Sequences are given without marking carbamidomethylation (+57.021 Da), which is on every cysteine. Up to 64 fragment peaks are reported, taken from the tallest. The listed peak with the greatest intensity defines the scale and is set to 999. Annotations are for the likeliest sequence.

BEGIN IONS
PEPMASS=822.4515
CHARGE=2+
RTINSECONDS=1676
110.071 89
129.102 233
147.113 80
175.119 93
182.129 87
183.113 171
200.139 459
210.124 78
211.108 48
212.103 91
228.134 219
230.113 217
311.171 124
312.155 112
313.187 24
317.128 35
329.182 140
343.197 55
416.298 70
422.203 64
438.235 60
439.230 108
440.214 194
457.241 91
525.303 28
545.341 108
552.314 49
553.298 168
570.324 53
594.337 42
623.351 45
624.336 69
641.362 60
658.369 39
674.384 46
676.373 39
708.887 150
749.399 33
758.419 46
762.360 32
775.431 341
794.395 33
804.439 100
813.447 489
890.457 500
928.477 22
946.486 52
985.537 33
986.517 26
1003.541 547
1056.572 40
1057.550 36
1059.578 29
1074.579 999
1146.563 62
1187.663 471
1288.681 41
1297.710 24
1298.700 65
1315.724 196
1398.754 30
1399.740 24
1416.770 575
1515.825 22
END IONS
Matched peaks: 147.113 -> y1 +K, 416.298 -> y3 +RL, 545.341 -> y4 +E, 674.384 -> y5 +E, 775.431 -> y6 +T, 890.457 -> y7 +D, 1003.541 -> y8 +I, 1074.579 -> y9 +A, 1187.663 -> y10 +L, 594.337 -> y10^2, 1315.724 -> y11 +Q, 658.369 -> y11^2, 1416.770 -> y12 +T, 708.887 -> y12^2, 1515.825 -> y13 +V, 758.419 -> y13^2, 228.134 -> b2 +QV, 329.182 -> b3 +T, 457.241 -> b4 +Q, 570.324 -> b5 +L, 641.362 -> b6 +A, 749.399 -> b13^2, 129.102 -> y1-H2O, 985.537 -> y8-H2O, 986.517 -> y8-NH3, 1056.572 -> y9-H2O, 1057.550 -> y9-NH3, 1297.710 -> y11-H2O, 1298.700 -> y11-NH3, 1398.754 -> y12-H2O, 1399.740 -> y12-NH3, 210.124 -> b2-H2O, 211.108 -> b2-NH3, 311.171 -> b3-H2O, 312.155 -> b3-NH3, 439.230 -> b4-H2O, 440.214 -> b4-NH3, 552.314 -> b5-H2O, 553.298 -> b5-NH3, 623.351 -> b6-H2O, 624.336 -> b6-NH3, 200.139 -> a2, 813.447 -> parent-H2O^2, 212.103 -> internal-TQ-H2O, 230.113 -> internal-TQ, 313.187 -> internal-QLA, 343.197 -> internal-TQL
Candidates:
1) QVTQLAIDTEERLK (very strong, 99%)
Mods: none
Chemical formula: C70H122N20O25
Calculated mass: 1642.8890 Da
Bonds covered: 12 of 13
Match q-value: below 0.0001
Source protein: Eukaryotic translation initiation factor 4 gamma 1 (EIF4G1, Q04637)
Organism: Homo sapiens
Residues the ladder does not order: R12-L13

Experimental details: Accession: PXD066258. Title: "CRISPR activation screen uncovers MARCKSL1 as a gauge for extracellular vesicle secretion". This one is from Homo sapiens. The proteins were cleaved with trypsin. Tandem mass spectra were obtained by HCD.